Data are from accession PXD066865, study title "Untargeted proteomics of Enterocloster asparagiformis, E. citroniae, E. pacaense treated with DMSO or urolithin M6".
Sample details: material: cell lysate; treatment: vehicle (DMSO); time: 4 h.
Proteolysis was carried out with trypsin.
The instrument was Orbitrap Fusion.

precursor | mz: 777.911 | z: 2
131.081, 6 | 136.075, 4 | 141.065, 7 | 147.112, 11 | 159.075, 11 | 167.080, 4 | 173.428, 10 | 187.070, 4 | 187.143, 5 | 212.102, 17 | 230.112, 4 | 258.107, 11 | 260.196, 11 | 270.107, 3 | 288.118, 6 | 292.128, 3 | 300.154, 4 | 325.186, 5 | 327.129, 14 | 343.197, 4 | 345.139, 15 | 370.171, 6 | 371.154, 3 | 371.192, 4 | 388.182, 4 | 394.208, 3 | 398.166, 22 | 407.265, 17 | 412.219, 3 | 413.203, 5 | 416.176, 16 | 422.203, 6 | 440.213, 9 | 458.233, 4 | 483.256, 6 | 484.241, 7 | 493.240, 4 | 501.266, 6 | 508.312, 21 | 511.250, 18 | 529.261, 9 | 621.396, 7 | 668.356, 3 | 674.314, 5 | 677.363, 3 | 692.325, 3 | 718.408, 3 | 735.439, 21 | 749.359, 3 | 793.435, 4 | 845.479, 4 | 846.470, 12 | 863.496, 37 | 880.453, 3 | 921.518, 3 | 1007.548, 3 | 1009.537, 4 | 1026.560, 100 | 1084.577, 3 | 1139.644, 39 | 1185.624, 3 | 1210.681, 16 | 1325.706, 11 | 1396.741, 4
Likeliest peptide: GTADALYQNLTFLK
Match confidence: almost certain
Calculated monoisotopic mass: 1553.8090 Da; Share of listed intensity explained: 82%; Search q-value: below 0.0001; Neutral mass: 1553.807 Da; Residues whose order the peaks leave open: G1-T2
Peak assignments:
131.081, 6 a2 | 136.075, 4 Y immonium | 141.065, 7 b2-H2O | 147.112, 11 y1 | 159.075, 11 b2 | 167.080, 4 ? | 173.428, 10 ? | 187.070, 4 internal AD | 187.143, 5 ? | 212.102, 17 b3-H2O | 230.112, 4 b3 | 258.107, 11 internal ADA | 260.196, 11 y2 | 270.107, 3 internal TAD-H2O | 288.118, 6 internal TAD | 292.128, 3 internal YQ | 300.154, 4 internal DAL | 325.186, 5 ? | 327.129, 14 b4-H2O | 343.197, 4 ? | 345.139, 15 b4 | 370.171, 6 ? | 371.154, 3 ? | 371.192, 4 internal ADAL | 388.182, 4 a5 | 394.208, 3 ? | 398.166, 22 b5-H2O | 407.265, 17 y3 | 412.219, 3 ? | 413.203, 5 ? | 416.176, 16 b5 | 422.203, 6 ? | 440.213, 9 ? | 458.233, 4 ? | 483.256, 6 ? | 484.241, 7 ? | 493.240, 4 ? | 501.266, 6 a6 | 508.312, 21 y4 | 511.250, 18 b6-H2O | 529.261, 9 b6 | 621.396, 7 y5 | 668.356, 3 ? | 674.314, 5 b7-H2O | 677.363, 3 ? | 692.325, 3 b7 | 718.408, 3 y6-NH3 | 735.439, 21 y6 | 749.359, 3 ? | 793.435, 4 ? | 845.479, 4 y7-H2O | 846.470, 12 y7-NH3 | 863.496, 37 y7 | 880.453, 3 ? | 921.518, 3 ? | 1007.548, 3 ? | 1009.537, 4 y8-NH3 | 1026.560, 100 y8 | 1084.577, 3 ? | 1139.644, 39 y9 | 1185.624, 3 ? | 1210.681, 16 y10 | 1325.706, 11 y11 | 1396.741, 4 y12